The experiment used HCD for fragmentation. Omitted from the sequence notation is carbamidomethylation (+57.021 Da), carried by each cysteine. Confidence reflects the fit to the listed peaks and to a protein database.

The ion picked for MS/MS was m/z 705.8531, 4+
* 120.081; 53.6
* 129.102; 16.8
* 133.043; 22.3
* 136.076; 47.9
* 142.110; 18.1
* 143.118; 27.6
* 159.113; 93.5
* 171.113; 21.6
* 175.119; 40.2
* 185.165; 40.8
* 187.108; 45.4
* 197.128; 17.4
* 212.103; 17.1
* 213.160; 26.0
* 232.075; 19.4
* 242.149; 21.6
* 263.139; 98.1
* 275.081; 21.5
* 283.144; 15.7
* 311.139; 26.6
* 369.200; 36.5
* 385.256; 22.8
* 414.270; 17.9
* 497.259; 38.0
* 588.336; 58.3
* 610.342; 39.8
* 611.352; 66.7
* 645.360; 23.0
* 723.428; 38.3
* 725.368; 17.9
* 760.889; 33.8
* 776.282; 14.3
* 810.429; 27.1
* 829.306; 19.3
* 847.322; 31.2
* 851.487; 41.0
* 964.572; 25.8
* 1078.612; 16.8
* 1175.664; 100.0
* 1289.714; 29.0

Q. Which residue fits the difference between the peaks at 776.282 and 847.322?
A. The interval measures 71.040 and matches alanine (A), residue mass 71.037.

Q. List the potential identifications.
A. SVAGCADDALAGLVACNPNLQLLQGHR 0.99

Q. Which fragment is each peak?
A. Imm-C(cam) (133.043), int. VA-CO (143.118), a2 (159.113), int. VA (171.113), y1 (175.119), int. LV-CO (185.165), b2 (187.108), int. NP (212.103), int. LV (213.160), int. CA (232.075), int. LQ (242.149), int. CN (275.081), y3 (369.200), y4 (497.259), y10^2 (588.336), y5 (610.342), y11^2 (645.360), y6 (723.428), y12^2 (725.368), y13^2 (760.889), b8 (776.282), y14^2 (810.429), b9-H2O (829.306), b9 (847.322), y7 (851.487), y8 (964.572), y9 (1078.612), y10 (1175.664), y11 (1289.714)